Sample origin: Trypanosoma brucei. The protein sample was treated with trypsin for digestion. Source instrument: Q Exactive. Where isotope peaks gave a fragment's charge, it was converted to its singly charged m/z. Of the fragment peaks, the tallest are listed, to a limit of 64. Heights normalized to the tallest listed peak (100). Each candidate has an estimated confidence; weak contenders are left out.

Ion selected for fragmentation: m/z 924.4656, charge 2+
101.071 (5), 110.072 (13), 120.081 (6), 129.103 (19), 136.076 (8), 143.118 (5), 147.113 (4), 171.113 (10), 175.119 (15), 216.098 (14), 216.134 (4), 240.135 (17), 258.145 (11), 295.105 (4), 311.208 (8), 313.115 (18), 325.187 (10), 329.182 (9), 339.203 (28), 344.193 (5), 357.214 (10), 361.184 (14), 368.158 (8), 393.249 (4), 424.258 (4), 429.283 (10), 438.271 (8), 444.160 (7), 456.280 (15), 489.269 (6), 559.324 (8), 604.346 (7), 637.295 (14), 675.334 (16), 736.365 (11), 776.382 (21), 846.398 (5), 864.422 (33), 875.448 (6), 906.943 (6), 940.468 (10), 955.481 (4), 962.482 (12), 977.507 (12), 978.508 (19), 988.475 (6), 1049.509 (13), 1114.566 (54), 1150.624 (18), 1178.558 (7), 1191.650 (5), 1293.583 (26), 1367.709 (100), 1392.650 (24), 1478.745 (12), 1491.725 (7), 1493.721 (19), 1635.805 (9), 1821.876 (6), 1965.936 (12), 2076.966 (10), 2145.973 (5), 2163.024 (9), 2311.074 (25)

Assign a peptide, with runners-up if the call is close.
GLSVVVDESSVTGENDLK
Reliability: near certain, 99%

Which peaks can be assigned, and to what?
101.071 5 none
110.072 13 none
120.081 6 none
129.103 19 y1-H2O
136.076 8 none
143.118 5 a2
147.113 4 y1
171.113 10 b2
175.119 15 none
216.098 14 none
216.134 4 none
240.135 17 b3-H2O
258.145 11 b3
295.105 4 none
311.208 8 none
313.115 18 none
325.187 10 none
329.182 9 none
339.203 28 b4-H2O
344.193 5 none
357.214 10 b4
361.184 14 none
368.158 8 none
393.249 4 none
424.258 4 none
429.283 10 none
438.271 8 b5-H2O
444.160 7 none
456.280 15 b5
489.269 6 y4
559.324 8 none
604.346 7 none
637.295 14 none
675.334 16 y6
736.365 11 none
776.382 21 y7
846.398 5 none
864.422 33 none
875.448 6 y8
906.943 6 none
940.468 10 none
955.481 4 b10-H2O
962.482 12 y9
977.507 12 none
978.508 19 none
988.475 6 none
1049.509 13 y10
1114.566 54 none
1150.624 18 none
1178.558 7 y11
1191.650 5 none
1293.583 26 y12
1367.709 100 none
1392.650 24 y13
1478.745 12 none
1491.725 7 y14
1493.721 19 none
1635.805 9 none
1821.876 6 none
1965.936 12 none
2076.966 10 none
2145.973 5 none
2163.024 9 none
2311.074 25 none

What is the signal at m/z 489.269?
The ion observed at m/z 489.269 is y4. It represents the last 4 residues (NDLK), charge 1+.